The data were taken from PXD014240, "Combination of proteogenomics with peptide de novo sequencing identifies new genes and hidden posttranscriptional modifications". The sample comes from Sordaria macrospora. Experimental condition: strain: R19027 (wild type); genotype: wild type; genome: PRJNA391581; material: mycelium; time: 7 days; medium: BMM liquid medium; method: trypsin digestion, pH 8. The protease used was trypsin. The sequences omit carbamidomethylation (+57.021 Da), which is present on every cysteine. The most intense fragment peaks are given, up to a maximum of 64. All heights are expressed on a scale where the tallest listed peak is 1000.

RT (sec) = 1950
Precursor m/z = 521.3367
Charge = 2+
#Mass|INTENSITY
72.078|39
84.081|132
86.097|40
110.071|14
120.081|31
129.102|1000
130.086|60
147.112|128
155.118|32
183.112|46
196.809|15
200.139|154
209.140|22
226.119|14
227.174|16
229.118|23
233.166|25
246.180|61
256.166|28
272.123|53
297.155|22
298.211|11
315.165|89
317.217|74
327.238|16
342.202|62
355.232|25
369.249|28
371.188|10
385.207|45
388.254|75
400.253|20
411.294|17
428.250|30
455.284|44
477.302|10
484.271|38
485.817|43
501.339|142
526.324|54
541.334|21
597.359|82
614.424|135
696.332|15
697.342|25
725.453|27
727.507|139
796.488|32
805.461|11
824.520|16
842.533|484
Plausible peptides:
* AKDLILAAVK	0.99
Formula: C48H88N12O13
Monoisotopic mass: 1040.6594 Da
Mass error: -0.5 ppm
From protein: K Homology domain-containing protein (SMACR_06322, A0A8S9A2Y0)
Protein positions: 1265-1274
Species: Sordaria macrospora
Residues the ladder does not order: none
Fragment ions: 129.102: y1-H2O, 842.533: y8, 200.139: b2, 501.339: y5, 727.507: y7, 614.424: y6, 84.081: imm K-NH3, 147.112: y1, 315.165: b3, 388.254: y4, 317.217: y3, 342.202: internal DLI, 246.180: y2, 130.086: y1-NH3, 183.112: b2-NH3, 455.284: internal DLIL, 485.817: y9++, 86.097: imm L/I, 796.488: b8, 428.250: b4, 369.249: internal ILAA, 256.166: internal LAA, 725.453: b7, 355.232: internal LAAV, 229.118: internal DL, 297.155: b3-H2O, 541.334: b5, 400.253: a4, 411.294: internal LILA, 824.520: y8-H2O, 227.174: internal LI, 298.211: internal ILA, 477.302: y9-NH3++